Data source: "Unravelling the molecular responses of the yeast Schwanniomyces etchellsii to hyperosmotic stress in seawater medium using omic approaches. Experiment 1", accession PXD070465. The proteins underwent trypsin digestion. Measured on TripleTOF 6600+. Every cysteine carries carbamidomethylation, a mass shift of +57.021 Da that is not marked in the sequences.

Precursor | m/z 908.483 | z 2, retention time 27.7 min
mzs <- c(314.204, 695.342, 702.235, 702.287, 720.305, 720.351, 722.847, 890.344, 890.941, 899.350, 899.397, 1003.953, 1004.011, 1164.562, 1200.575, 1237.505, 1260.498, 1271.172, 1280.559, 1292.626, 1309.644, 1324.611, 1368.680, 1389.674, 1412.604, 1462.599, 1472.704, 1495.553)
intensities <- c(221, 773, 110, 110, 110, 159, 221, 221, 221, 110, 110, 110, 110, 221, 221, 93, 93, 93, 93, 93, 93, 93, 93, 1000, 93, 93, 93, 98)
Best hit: LSIIPQDSQVFEGNIR
Confidence: very likely
Modifications: none | Formula: C80H130N22O26 | Intensity explained: 45% | Backbone bonds with an ion: 4 of 15 | Observed mass: 1814.951 Da | Residues the ladder does not order: L1-I3, D7-R16
Marked peaks:
  314.204 b3+
  695.342 y12++
  1164.562 y10+
  1292.626 y11+
  1389.674 y12+